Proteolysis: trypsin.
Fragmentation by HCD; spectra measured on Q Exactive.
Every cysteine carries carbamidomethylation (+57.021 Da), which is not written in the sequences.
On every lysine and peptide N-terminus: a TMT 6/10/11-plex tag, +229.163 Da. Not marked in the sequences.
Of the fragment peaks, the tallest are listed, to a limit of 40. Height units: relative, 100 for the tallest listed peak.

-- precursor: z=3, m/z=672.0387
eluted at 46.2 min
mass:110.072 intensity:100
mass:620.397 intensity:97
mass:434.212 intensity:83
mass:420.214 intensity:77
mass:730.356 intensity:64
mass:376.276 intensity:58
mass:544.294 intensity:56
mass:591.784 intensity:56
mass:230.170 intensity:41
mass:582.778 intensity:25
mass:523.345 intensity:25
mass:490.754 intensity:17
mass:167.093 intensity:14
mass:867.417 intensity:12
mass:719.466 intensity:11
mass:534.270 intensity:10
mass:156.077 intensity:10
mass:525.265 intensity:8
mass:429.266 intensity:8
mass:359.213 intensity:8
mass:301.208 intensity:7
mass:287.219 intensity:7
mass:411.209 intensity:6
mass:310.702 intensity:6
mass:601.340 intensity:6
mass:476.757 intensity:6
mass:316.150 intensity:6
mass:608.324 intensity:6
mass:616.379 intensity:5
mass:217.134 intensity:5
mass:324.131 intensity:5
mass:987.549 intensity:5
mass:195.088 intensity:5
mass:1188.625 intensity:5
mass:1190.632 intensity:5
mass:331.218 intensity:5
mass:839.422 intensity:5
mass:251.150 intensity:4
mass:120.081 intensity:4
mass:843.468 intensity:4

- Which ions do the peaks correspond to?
  - 376.28: y1 +K
- 523.35: y2 +F
- 620.40: y3 +P
- 310.70: y3++
- 719.47: y4 +V
- 301.21: b1 +A
- 429.27: b2 +Q
- 544.29: b3 +D
- 730.36: b5 +EG
- 867.42: b6 +H
- 434.21: b6++
- 490.75: b7++ +L
- 534.27: b8++ +S
- 591.78: b9++ +D
- 525.27: b8-H2O++
- 582.78: b9-H2O++
- 839.42: a6
- 167.09: GH-CO internal
- 195.09: GH internal
- 251.15: HL internal
- 316.15: LSD internal
- 324.13: EGH internal
- 110.07: imm H
- 120.08: imm F
- 230.17: tag ion

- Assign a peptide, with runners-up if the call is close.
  {"AQDEGHLSDIVPFK": "99%"}

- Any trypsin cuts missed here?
  None.

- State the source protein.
  Trifunctional enzyme subunit beta, mitochondrial (Hadhb, Q99JY0), residues 256 to 269.

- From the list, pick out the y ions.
  y1, y2, y3 and y4.

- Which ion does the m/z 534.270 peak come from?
  What appears at m/z 534.270 is b8++, namely the first 8 residues (AQDEGHLS), charge 2+.